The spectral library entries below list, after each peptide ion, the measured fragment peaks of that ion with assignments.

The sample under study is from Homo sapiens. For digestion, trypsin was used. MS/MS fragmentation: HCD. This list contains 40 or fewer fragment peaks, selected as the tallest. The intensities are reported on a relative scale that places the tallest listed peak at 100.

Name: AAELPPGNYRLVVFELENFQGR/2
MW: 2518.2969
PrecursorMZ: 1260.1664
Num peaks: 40
115.088 8 a2
143.082 46 b2
175.120 23 y1
272.126 64 b3
360.200 8 y3
385.209 6 b4
482.269 7 b5
507.270 6 y4
604.289 10 y5-NH3
621.314 75 y5
750.363 7 y6
863.439 52 y7
934.482 9
1038.543 9
1051.539 8 b10-H2O
1059.556 83 y18-NH3++
1068.063 58 y18++
1116.086 10 y19-NH3++
1124.608 95 y19++
1139.553 16 y9
1231.630 6
1238.637 25 y10
1239.161 18
1240.191 12
1243.146 10
1251.162 23 p-H2O++
1251.662 85 p-NH3++
1252.146 100
1262.615 57
1272.669 7
1337.706 9 y11
1450.806 10
1451.740 7
1628.915 7
1656.888 27 b15
1769.956 8 b16
1899.014 26 b17
2021.037 8 y17-NH3
2022.047 16 y17-NH3 isotope
2118.080 18 y18-NH3
Certainty: 0.99